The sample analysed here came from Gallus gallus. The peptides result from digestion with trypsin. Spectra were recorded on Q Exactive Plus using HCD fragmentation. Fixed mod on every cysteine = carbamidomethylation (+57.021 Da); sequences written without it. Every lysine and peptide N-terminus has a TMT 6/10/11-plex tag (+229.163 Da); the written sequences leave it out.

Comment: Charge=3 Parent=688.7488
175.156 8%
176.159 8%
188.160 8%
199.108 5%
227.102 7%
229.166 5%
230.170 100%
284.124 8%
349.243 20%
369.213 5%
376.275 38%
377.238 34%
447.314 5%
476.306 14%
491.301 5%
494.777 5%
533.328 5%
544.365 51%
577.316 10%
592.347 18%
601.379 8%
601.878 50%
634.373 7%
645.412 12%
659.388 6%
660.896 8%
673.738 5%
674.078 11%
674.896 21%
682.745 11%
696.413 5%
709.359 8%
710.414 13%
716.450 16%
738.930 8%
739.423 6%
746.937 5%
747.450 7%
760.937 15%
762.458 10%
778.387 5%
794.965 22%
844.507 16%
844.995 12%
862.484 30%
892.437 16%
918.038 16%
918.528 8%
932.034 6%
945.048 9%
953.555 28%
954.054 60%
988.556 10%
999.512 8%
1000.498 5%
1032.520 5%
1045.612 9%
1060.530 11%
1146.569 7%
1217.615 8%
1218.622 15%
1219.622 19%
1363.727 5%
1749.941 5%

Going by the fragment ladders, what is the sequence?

Given a precursor m/z of 688.7488 and a charge of 3+, the neutral mass equals 2063.225 Da.

y ladder, starting at 19.018 for water plus a proton, read from the C-terminus:
y1 376.275: +357.257 = K(+229.16)
y2 447.314: +71.039 = A
y3 544.365: +97.051 = P
y4 645.412: +101.047 = T
y5 716.450: +71.038 = A
Remainder from the last y ion to MH+: 1347.78 = an unread stretch

Starting from a proton (1.007), the b series reads from the N-terminus:
b1 377.238: +376.231 = F with the terminal +229.16
b2 476.306: +99.068 = V
b3 533.328: +57.022 = G
b4 634.373: +101.045 = T
b6 862.484: +228.111 = a gap that may be D + L/I, or E + V, or M + P (this step gives no order)

From b 862.484, y 716.450 and the neutral mass: 486.31 = a gap that may be E + K(+229.16) (this step gives no order)

Together the steps give FVGT<gap 228.111><gap 486.31>ATPAK, with each open stretch written as its mass.

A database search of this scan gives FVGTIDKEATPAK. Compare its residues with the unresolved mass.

228.111 Da is ID, whose residues add up to 228.111.
486.31 Da is K[TMT6plex]E, whose residues add up to 486.300.
Total: 2063.224 Da calculated, 2063.225 Da from the precursor.

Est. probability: 0.99
Ions assigned: 199.11 (TP internal), 230.17 (intact tag), 349.24 (a1), 376.28 (y1), 377.24 (b1), 447.31 (y2), 476.31 (b2), 533.33 (b3), 544.37 (y3), 601.88 (y7++), 634.37 (b4), 645.41 (y4), 659.39 (y8++), 674.90 (b8++), 682.75 (precursor-H2O+++), 710.41 (b9++), 716.45 (y5), 760.94 (b10++), 794.97 (y11++), 844.51 (y12++), 862.48 (b6)